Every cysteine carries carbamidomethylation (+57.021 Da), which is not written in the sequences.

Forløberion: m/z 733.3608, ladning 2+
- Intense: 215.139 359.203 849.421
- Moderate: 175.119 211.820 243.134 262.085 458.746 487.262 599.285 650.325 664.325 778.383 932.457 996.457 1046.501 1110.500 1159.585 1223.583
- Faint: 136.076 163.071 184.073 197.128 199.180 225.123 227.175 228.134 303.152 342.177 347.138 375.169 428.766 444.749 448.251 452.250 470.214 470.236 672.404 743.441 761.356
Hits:
#1 EILNM(+15.99)AQYQPSR (0.99)
Formula: C62H100N18O21S
Protein: Apolipoprotein B (APOB, A0A8V0XV56)
Location: 420-431
Observed mass: 1464.707 Da
Order taken from the database: E1-I2, P10-S11
What each peak is:
y1+ 175.119
y3+ 359.203
y4+ 487.262
y5+ 650.325
y6+ 778.383
y7+ 849.421
y8+ 996.457
y9+ 1110.500
y10+ 1223.583
b2+ 243.134
y3-NH3+ 342.177
y4-NH3+ 470.236
y6-NH3+ 761.356
y8-CH4SO+ 932.457
y9-CH4SO+ 1046.501
y10-CH4SO+ 1159.585
b2-H2O+ 225.123
b4-H2O+ 452.250
b5-H2O+ 599.285
a2+ 215.139
internal-IL-CO 199.180
internal-IL 227.175
internal-LN 228.134
internal-NM(+15.99) 262.085
internal-M(+15.99)AQ 347.138
internal-LNM(+15.99) 375.169
imm(Y) 136.076

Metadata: Recorded for this sample: material: paint reconstruction (mock-up). Digest: trypsin. Fragmentation was done with HCD.